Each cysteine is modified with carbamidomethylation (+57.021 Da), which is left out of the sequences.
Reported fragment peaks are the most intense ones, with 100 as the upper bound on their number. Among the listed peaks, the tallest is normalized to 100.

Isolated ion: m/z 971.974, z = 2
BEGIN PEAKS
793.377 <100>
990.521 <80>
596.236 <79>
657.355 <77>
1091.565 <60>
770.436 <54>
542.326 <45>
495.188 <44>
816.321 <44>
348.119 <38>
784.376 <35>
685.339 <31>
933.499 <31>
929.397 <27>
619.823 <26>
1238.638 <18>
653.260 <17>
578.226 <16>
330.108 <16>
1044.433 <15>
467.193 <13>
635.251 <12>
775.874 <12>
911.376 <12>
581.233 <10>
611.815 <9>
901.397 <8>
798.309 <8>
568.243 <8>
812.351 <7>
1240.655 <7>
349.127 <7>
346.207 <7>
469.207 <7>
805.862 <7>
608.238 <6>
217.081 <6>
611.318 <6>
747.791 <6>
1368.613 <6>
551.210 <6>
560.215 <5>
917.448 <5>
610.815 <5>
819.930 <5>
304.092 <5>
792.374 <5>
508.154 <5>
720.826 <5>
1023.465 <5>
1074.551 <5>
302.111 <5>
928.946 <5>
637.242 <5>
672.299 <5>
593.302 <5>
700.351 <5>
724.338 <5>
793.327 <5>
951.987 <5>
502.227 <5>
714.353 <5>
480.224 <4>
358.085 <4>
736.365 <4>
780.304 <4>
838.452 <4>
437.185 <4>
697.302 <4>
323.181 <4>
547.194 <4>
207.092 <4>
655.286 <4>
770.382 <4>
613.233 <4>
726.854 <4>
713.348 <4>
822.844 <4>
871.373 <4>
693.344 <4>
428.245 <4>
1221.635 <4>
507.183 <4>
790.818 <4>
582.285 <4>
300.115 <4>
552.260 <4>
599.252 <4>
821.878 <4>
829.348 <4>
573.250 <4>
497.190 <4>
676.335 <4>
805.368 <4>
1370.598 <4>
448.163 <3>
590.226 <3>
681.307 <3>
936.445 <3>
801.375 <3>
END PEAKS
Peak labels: 346.21 is y3; 542.33 is y5; 657.36 is y6; 770.44 is y7; 933.50 is y8; 990.52 is y9; 1091.57 is y10; 1238.64 is y11; 619.82 is y11(2+); 685.34 is y12(2+); 793.38 is y14(2+); 428.25 is y4-17; 610.82 is y11-18(2+); 676.34 is y12-18(2+); 726.85 is y13-18(2+); 784.38 is y14-18(2+); 217.08 is internal-DT; 330.11 is internal-DTM-18; 348.12 is internal-DTM; 437.19 is internal-MFTG; 469.21 is internal-FTGY; 495.19 is internal-DTMF; 611.32 is y11-18(2+) M+1
Assignment: QTKDTMFTGYLDPVQAK (98%)
Modified residues: none; Theoretical neutral mass: 1941.9506 Da; Backbone bonds with an ion: 10 of 16; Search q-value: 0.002; Source protein: Major capsid protein (14, Q9B0A7); Protein positions: 12-28; Species: Mycobacterium phage; Measured neutral mass: 1941.933 Da

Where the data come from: Sample origin: Mycobacterium phage Bxb1. Sample conditions: material: purified phage particles; extract: SDS lysate, S-trap tryptic digest. The peptides come from proteins digested with trypsin. The instrument in this experiment was timsTOF Pro 2.